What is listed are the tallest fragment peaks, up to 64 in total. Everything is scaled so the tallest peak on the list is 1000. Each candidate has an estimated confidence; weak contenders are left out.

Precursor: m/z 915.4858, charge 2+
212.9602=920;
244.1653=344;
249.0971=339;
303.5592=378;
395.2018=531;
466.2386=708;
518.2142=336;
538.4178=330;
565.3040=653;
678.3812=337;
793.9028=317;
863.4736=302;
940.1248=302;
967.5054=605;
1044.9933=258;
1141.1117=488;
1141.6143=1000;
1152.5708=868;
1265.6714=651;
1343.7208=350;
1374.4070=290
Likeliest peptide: ASVHAVLGQPVFHGGEPK [90%]
Molecular formula: C83H128N24O23; Calculated monoisotopic mass: 1828.9584 Da; Mass error: -0.7 ppm; Share of listed intensity explained: 55%; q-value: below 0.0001; Source protein: Acyl-CoA thioesterase 4 (DNAL1, F1MS49); Taxon: Bos taurus; Observed mass: 1828.957 Da; Residues whose order the peaks leave open: A1-H4, G8-Q9, P10-H13, G14-E16, P17-K18
Labelled peaks:
212.9602=920 (unknown);
244.1653=344 (y2);
249.0971=339 (unknown);
303.5592=378 (unknown);
395.2018=531 (b4);
466.2386=708 (b5);
518.2142=336 (unknown);
538.4178=330 (unknown);
565.3040=653 (b6);
678.3812=337 (b7);
793.9028=317 (b16²⁺);
863.4736=302 (b9);
940.1248=302 (unknown);
967.5054=605 (y9);
1044.9933=258 (unknown);
1141.1117=488 (unknown);
1141.6143=1000 (unknown);
1152.5708=868 (y11);
1265.6714=651 (y12);
1343.7208=350 (b13);
1374.4070=290 (unknown)

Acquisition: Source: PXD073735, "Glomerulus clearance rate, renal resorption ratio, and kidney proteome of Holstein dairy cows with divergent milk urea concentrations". Taxon: Bos taurus. Conditions of this sample: strain: German Holstein; material: kidney cortex and medulla; medium: total mixed ration, 15% crude protein. Protein cleavage by trypsin. MS used: Q Exactive HF.